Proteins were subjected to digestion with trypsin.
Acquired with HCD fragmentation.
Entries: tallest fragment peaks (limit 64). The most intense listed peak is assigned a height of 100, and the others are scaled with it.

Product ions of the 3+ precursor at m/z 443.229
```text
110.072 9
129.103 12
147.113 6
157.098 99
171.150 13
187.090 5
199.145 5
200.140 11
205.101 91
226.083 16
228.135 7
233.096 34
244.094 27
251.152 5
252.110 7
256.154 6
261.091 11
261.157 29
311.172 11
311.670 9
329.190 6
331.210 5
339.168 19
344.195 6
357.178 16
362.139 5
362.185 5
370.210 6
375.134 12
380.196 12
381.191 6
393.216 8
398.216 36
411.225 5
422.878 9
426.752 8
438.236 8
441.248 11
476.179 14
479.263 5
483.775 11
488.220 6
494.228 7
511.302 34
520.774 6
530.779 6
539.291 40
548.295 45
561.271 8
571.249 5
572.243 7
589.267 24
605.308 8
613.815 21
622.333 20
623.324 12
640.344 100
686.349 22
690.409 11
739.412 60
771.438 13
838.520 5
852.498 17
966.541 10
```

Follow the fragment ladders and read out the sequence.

The precursor ion (m/z 443.229, charge 3+) has a neutral mass of 1326.665 Da.

y ions, from the C-terminus, starting at water plus a proton (19.018):
y1 147.113: +128.095 = K
y2 261.157: +114.044 = N
y3 398.216: +137.059 = H
y4 511.302: +113.086 = L/I
y5 640.344: +129.042 = E
y6 739.412: +99.068 = V
y7 852.498: +113.086 = L/I
y8 966.541: +114.043 = N
MH+ - last y ion: 361.13 = a gap (residues unknown)

b series from the N-terminal end, starting value H+ (1.007):
b2 233.096: +232.089 = maybe M + T; order not shown
b3 362.139: +129.043 = E
b4 476.179: +114.040 = N
b5 589.267: +113.088 = L/I

Result: <232.089>ENLVELHNK, incomplete where a mass is shown. Each L may be isoleucine.

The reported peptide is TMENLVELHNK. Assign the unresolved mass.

TM accounts for the 232.089 gap (calc. 232.088).
The whole peptide comes to 1326.660 Da, against 1326.665 measured.

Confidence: confident, 99%
Explained peaks: 110.072 = immonium H | 129.103 = y1-H2O | 147.113 = y1 | 200.140 = int NL-CO | 205.101 = a2 | 226.083 = int EN-H2O | 228.135 = int NL | 233.096 = b2 | 244.094 = int EN | 251.152 = int LH | 252.110 = int HN | 256.154 = y4^2 | 261.091 = int ME | 261.157 = y2 | 311.670 = y5-H2O^2 | 339.168 = int ENL-H2O | 357.178 = int ENL | 362.139 = b3 | 362.185 = int ELH-H2O | 370.210 = y6^2 | 375.134 = int MEN | 380.196 = int ELH | 381.191 = y3-NH3 | 398.216 = y3 | 426.752 = y7^2 | 476.179 = b4 | 479.263 = int VELH | 483.775 = y8^2 | 488.220 = int MENL | 511.302 = y4 | 539.291 = y9-H2O^2 | 548.295 = y9^2 | 561.271 = a5 | 572.243 = b5-NH3 | 589.267 = b5 | 605.308 = y10-NH3^2 | 613.815 = y10^2 | 622.333 = y5-H2O | 640.344 = y5 | 739.412 = y6 | 852.498 = y7 | 966.541 = y8